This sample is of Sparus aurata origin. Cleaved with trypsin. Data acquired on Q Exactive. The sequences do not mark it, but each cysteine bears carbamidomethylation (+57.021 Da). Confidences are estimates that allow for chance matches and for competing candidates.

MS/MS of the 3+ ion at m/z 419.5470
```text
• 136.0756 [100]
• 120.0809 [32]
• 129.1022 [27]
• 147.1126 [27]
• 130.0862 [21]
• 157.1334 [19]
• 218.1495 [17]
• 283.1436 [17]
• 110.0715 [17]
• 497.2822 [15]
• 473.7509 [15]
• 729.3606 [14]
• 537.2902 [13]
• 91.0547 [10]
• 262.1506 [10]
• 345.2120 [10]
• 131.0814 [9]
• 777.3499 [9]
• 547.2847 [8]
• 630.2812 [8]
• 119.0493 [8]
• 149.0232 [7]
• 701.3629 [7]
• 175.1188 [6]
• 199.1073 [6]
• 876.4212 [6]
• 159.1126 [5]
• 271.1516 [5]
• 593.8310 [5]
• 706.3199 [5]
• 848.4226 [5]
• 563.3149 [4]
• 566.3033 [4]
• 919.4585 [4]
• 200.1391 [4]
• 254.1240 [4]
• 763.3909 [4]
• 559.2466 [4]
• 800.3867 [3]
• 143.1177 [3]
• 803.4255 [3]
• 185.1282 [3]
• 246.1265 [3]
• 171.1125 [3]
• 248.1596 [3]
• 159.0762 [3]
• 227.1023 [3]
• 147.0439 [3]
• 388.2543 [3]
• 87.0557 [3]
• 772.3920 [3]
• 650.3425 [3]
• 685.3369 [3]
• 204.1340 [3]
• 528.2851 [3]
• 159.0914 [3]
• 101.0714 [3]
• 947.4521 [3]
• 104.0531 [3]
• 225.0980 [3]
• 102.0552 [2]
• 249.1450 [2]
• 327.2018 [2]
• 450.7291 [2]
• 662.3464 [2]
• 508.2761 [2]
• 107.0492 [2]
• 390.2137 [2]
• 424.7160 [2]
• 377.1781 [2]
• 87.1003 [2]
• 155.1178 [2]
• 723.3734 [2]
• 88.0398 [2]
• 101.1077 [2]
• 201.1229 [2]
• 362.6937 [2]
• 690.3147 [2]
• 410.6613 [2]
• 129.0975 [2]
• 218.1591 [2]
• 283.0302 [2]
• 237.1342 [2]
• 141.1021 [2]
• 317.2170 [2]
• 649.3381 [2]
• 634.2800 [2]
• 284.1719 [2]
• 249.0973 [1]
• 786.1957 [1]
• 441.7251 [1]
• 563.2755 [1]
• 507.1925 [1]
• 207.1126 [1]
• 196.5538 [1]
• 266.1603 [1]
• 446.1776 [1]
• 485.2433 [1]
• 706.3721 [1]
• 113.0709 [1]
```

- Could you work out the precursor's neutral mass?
  By the relation M = (m/z − 1.00728) × 3, M is 1255.619 Da.

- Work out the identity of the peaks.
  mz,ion
136.0756,immonium Y
120.0809,immonium F
129.1022,y1-H2O
147.1126,y1
130.0862,y1-NH3
218.1495,y2
283.1436,a2
473.7509,y9^2
547.2847,y10^2
159.1126,y3^2
200.1391,y2-H2O
388.2543,y4
102.0552,immonium E
88.0398,immonium D
101.1077,immonium K
201.1229,y2-NH3
317.2170,y3

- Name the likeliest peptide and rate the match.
  - YFTERGDAVAK (prob. 99%)
Further peaks fit a co-eluting peptide: ALNRPPTYPTK (3+), giving b2 185.1282, y2 248.1596, y3 345.2120, y4 508.2761, y6 706.3721, y7 803.4255